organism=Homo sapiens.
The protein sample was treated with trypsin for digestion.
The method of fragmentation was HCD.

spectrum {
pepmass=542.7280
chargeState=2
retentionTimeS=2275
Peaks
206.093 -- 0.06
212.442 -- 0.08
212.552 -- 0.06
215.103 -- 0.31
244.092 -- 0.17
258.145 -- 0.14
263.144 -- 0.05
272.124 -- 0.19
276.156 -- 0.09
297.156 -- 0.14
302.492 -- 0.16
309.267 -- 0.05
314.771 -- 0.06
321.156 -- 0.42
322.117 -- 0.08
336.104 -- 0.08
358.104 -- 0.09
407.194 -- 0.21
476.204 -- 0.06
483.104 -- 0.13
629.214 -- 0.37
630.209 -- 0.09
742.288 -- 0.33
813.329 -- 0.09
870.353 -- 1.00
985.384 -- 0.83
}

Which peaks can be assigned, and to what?
870.353 -> y7+, 985.384 -> y8+, 629.214 -> y4+, 742.288 -> y5+, 215.103 -> b2+, 407.194 -> y3+, 272.124 -> b3+, 244.092 -> int. DGA, 258.145 -> y2-H2O+, 483.104 -> int. C[Cysteinyl]ME, 276.156 -> y2+, 813.329 -> y6+, 336.104 -> int. LC[Cysteinyl]

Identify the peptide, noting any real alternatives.
VDGALC[Cysteinyl]MEK
Probability: 90%

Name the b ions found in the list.
b2 and b3.

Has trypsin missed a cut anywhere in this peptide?
No.

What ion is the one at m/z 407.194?
At m/z 407.194: y3+, corresponding to the last 3 residues (MEK), charge 1+.